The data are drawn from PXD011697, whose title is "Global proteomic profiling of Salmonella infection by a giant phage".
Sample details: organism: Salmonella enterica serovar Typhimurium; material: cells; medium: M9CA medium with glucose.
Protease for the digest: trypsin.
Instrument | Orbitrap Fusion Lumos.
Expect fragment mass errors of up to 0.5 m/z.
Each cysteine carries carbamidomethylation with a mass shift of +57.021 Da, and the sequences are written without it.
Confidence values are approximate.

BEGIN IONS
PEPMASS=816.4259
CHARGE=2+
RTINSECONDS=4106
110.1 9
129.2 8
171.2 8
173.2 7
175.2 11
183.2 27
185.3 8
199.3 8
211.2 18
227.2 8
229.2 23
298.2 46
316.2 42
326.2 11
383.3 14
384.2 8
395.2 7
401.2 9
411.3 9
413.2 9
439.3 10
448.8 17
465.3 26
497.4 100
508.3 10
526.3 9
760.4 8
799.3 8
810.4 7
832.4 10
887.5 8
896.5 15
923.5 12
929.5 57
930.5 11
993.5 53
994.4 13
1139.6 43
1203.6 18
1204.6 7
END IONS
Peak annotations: {"175.2": "y1+", "211.2": "b2-H2O+", "229.2": "b2+", "298.2": "b3-H2O+", "316.2": "b3+", "395.2": "y3+", "401.2": "a4+", "411.3": "b4-H2O+", "448.8": "y8++", "497.4": "y9++", "508.3": "b5-H2O+", "526.3": "b5+", "799.3": "y7+", "896.5": "y8+", "993.5": "y9+", "994.4": "y9+ iso1", "1203.6": "y11+", "1204.6": "y11+ iso1"}
Ranking: {"LDSLPLPPGVTM(+15.99)GYR": "near certain"}
Modifications: oxidation on M12; Elemental formula: C73H118N18O22S; Theoretical neutral mass: 1630.8389 Da; Cleavages seen: 9 of 14; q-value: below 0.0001; Precursor neutral mass: 1630.837 Da